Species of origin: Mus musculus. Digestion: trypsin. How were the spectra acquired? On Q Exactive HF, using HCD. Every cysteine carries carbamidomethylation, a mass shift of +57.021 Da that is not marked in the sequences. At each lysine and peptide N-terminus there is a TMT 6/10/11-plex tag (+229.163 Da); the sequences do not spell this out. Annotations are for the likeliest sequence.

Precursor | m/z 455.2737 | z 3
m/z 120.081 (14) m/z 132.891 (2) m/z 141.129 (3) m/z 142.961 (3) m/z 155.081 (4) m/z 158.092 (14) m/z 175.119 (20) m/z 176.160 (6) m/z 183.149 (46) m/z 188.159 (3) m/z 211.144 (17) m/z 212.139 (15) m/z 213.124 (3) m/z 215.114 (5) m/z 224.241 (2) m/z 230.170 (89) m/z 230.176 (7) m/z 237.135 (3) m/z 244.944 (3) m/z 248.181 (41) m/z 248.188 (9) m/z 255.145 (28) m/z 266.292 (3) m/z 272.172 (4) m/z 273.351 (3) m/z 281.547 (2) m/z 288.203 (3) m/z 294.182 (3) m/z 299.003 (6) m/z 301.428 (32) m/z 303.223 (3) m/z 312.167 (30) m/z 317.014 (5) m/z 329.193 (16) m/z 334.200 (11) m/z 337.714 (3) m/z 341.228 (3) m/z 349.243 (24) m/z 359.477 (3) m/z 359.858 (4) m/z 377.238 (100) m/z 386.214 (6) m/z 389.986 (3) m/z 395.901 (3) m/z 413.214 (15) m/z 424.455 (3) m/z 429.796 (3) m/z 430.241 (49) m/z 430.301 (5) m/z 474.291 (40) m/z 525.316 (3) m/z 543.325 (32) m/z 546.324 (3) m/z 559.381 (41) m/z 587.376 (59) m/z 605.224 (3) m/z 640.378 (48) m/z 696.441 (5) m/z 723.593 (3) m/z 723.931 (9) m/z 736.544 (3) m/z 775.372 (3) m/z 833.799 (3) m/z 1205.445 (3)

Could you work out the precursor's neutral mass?
Mass (neutral) 1362.799 Da, computed as (m/z − 1.00728) × 3.

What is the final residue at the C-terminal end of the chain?
R (arginine).

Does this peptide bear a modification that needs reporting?
No, nothing to report.

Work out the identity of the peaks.
y1 175.119, y2 272.172, y3 329.193, y4 430.241, y5 543.325, y6 640.378, b1 377.238, b2 474.291, b3 587.376, y1-NH3 158.092, y2-NH3 255.145, y3-NH3 312.167, y4-NH3 413.214, y5-H2O 525.316, a1 349.243, a3 559.381, internal-GP 155.081, internal-PL-CO 183.149, internal-PL 211.144, immonium F 120.081, whole tag 230.170

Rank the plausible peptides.
FPLHPLTGPR
Certainty: 0.99

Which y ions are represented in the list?
y1, y2, y3, y4, y5 and y6.

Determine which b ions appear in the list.
b1, b2 and b3.

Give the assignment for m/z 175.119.
At m/z 175.119: y1, corresponding to the last residue (R), charge 1+.